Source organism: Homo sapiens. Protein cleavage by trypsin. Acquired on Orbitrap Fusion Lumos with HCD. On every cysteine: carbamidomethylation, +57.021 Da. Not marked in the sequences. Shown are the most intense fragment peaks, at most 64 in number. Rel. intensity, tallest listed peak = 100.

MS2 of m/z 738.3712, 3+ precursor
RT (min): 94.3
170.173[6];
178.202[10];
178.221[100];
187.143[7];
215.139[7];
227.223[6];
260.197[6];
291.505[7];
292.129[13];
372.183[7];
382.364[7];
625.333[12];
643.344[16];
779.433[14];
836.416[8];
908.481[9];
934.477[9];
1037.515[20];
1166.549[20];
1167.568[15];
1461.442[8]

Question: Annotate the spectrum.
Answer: 260.20 -> y2, 187.14 -> y3(2+), 779.43 -> y6, 908.48 -> y7, 1037.52 -> y8, 1166.55 -> y9, 372.18 -> b2, 643.34 -> b5, 934.48 -> b7, 625.33 -> b5-H2O

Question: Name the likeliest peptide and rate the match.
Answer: EK(+114.04)SAIYQLEEEYENLLK
Conf.: 99%

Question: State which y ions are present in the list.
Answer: y2, y3, y6, y7, y8 and y9.

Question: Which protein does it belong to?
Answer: Desmoplakin (DSP, P15924), residues 244 to 260.

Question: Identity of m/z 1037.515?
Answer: m/z 1037.515 = y8; the last 8 residues (EEYENLLK), charge 1+.